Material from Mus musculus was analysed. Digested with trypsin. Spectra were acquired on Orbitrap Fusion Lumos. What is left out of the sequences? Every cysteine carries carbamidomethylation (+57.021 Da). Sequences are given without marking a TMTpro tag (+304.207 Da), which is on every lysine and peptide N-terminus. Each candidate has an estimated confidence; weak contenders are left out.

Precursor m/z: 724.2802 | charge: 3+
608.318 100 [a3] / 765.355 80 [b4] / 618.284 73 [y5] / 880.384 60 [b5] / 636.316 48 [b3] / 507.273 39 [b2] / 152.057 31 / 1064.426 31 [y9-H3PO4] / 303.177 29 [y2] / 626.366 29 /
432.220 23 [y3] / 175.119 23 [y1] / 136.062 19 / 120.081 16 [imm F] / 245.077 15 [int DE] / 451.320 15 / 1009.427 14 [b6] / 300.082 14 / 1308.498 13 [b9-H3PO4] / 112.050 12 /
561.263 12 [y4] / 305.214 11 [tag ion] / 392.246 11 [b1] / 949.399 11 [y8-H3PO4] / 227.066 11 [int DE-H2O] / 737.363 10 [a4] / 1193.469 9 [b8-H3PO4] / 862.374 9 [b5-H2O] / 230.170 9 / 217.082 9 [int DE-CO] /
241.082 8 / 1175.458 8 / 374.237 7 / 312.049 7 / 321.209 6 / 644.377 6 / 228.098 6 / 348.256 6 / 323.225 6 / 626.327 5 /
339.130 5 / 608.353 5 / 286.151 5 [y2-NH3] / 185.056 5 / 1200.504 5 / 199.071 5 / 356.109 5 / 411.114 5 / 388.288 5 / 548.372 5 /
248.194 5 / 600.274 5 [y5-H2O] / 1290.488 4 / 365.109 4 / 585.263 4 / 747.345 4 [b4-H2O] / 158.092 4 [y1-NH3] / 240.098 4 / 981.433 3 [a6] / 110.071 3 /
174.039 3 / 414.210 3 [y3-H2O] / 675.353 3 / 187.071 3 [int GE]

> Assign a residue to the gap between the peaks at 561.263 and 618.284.
The two peaks differ by 57.021; this matches glycine (G), residue mass 57.021.

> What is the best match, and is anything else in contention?
SDEEDEDS[+79.9663]DFGEEQR (prob. 99%)